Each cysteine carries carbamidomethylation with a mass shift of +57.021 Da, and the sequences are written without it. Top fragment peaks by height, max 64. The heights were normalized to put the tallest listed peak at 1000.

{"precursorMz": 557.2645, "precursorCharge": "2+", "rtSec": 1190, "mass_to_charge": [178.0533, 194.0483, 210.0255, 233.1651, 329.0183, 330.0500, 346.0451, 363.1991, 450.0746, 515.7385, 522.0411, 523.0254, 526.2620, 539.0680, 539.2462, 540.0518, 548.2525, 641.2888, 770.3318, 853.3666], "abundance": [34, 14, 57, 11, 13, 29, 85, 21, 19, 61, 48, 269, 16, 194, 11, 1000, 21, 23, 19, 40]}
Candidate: FIEEQYER
Match confidence: possible, 60%
Neutral mass: 1112.514 Da
Annotation: {"853.3666": "y6", "233.1651": "a2", "548.2525": "p-18(2+)"}

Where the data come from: Biological source: Staphylococcus aureus. Sample details: strain: USA300 JE2; material: cells; medium: tryptic soy agar with 100 mM MgCl2; time: 24 h growth; extract: streptavidin enrichment of probe-labelled proteins. The protein sample was treated with trypsin for digestion. Data were collected with CID fragmentation on LTQ Orbitrap.